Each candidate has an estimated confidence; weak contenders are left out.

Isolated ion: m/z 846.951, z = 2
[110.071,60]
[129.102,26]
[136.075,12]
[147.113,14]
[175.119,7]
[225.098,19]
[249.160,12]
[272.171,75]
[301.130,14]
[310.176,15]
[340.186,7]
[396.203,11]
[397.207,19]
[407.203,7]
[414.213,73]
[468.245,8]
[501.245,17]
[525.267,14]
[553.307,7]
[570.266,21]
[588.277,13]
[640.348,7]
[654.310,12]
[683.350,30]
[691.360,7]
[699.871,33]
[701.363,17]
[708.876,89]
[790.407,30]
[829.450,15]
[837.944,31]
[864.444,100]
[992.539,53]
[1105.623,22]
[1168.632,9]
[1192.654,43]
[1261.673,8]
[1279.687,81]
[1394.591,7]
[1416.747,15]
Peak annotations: y1 147.113, y2 310.176, y3 397.207, y4 525.267, y5 654.310, y7 864.444, y8 992.539, y9 1105.623, y10 1192.654, y11 1279.687, y11++ 640.348, y12 1416.747, y12++ 708.876, y13++ 790.407, b3 414.213, b4 501.245, b5 588.277, b6 701.363, b7 829.450, b10 1168.632, y1-H2O 129.102, y11-H2O 1261.673, y12-H2O++ 699.871, b3-H2O 396.203, b5-H2O 570.266, b6-H2O 683.350, a2 249.160, p-H2O++ 837.944, internal HS 225.098, internal YH 301.130, internal PLE 340.186, internal PLEQ 468.245, Imm-H 110.071, Imm-Y 136.075
Candidates:
1. IYHSSIKPLEQSYK (very high, 99%)
Chemical formula: C78H121N19O23
Calculated monoisotopic mass: 1691.8883 Da
Intensity explained: 90%
Bonds covered: 12 of 13
Species: Homo sapiens
Precursor neutral mass: 1691.887 Da

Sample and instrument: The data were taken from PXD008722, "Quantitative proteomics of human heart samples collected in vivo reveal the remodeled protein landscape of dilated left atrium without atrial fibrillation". Sample source (organism): Homo sapiens. Recorded for this sample: material: right atrium biopsy; clinical group: mitral valve regurgitation; fraction: 1. Digestion enzyme: trypsin. The fragmentation method was HCD, and the measurements were made on Q Exactive.